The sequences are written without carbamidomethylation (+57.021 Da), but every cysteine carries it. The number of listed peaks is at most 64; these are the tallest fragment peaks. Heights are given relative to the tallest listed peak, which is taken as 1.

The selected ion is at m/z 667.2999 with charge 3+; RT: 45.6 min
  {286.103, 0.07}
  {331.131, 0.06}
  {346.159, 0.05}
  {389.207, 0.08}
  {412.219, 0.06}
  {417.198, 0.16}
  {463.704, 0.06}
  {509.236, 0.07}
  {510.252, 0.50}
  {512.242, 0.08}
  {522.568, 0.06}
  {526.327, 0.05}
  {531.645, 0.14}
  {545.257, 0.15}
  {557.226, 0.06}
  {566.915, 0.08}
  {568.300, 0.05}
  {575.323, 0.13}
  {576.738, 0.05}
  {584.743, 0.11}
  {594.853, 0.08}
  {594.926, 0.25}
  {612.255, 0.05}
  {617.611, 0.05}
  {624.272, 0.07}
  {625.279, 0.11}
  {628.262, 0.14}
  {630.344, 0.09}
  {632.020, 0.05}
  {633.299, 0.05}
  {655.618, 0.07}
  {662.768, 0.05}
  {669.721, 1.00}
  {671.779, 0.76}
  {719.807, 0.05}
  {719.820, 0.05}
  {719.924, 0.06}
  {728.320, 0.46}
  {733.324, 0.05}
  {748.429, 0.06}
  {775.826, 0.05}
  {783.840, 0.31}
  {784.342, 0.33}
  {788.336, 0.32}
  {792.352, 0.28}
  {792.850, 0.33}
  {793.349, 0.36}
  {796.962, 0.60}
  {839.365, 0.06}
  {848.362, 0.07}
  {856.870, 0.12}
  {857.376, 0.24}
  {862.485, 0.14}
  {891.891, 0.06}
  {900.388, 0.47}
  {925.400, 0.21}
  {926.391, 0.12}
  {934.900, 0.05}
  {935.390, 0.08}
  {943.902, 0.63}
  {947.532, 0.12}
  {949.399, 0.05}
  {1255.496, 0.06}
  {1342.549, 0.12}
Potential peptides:
- LSSEQLSSQDHYDFGMR - 0.99
PTMs: none | Precursor mass error: +1.9 ppm | Bonds covered: 12 of 16 | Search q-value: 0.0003 | Measured neutral mass: 1998.878 Da
Assigned peaks:
m/z 510.252: y4
m/z 625.279: y5
m/z 788.336: y6
m/z 925.400: y7
m/z 584.743: y9 2+
m/z 628.262: y10 2+
m/z 1342.549: y11
m/z 671.779: y11 2+
m/z 728.320: y12 2+
m/z 792.352: y13 2+
m/z 856.870: y14 2+
m/z 900.388: y15 2+
m/z 943.902: y16 2+
m/z 417.198: b4
m/z 545.257: b5
m/z 346.159: y3-NH3
m/z 662.768: y11-H2O 2+
m/z 719.807: y12-NH3 2+
m/z 783.840: y13-NH3 2+
m/z 848.362: y14-NH3 2+
m/z 934.900: y16-H2O 2+
m/z 935.390: y16-NH3 2+
m/z 389.207: a4
m/z 784.342: y13-NH3 2+ 13C
m/z 792.850: y13 2+ 13C
m/z 793.349: y13 2+ 13C2
m/z 857.376: y14 2+ 13C

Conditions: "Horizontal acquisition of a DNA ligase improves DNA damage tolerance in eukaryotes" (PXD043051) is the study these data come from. The sample is from Adineta vaga. The sample: material: whole animal soluble protein extract. enzyme=trypsin. Mass spectrometer: timsTOF Pro.